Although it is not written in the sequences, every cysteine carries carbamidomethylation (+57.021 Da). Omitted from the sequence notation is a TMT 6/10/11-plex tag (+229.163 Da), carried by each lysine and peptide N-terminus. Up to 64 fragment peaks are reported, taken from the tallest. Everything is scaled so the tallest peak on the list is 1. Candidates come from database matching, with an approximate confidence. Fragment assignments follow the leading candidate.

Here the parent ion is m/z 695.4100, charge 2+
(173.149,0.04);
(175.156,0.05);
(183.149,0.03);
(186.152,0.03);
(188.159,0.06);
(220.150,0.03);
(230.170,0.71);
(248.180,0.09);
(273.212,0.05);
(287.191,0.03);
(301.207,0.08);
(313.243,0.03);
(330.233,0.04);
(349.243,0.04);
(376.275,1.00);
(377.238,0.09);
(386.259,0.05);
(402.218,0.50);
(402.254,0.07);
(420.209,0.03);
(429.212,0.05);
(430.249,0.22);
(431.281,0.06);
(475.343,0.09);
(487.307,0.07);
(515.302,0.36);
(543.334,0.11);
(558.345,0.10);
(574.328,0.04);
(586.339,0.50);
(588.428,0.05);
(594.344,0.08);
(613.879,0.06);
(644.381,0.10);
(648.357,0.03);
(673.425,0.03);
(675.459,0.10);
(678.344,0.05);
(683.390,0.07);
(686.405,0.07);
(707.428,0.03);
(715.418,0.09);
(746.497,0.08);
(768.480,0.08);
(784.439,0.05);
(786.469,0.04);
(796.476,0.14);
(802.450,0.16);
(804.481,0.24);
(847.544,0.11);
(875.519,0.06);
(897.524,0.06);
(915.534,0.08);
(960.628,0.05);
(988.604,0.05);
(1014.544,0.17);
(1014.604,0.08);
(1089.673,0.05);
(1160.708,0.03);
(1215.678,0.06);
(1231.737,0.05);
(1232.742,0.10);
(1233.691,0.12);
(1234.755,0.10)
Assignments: y1 +K 376.28, y2 +W(diox) 594.34, y3 +L 707.43, y4 +P 804.48, y5 +A 875.52, y6 +L 988.60, b1 +G 287.19, b2 +D 402.22, b3 +L 515.30, b4 +A 586.34, b5 +P 683.39, b6 +L 796.48, b7 +W(diox) 1014.54, y4-H2O 786.47, a3 487.31, a4 558.35, a6 768.48, precursor-H2O²⁺ 686.41, int PLW(diox) 429.21, cleaved tag 230.17
Leading candidate: GDLAPLW(diox)K
Reliability: good
Not ruled out: none close
Mods: dioxidation on W7
Elemental formula: C59[13C]8H106N12[15N]2O17
Error: -1.1 ppm
Explained intensity: 59%
Bonds covered: 7 of 7
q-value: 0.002
From protein: Regulator of nonsense transcripts 1 (Upf1, Q9EPU0)
Organism: Mus musculus
Observed mass: 1388.805 Da

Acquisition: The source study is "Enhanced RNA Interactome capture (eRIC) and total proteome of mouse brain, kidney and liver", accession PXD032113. Sample origin: Mus musculus. Protease for the digest: trypsin. MS used: Orbitrap Fusion Lumos.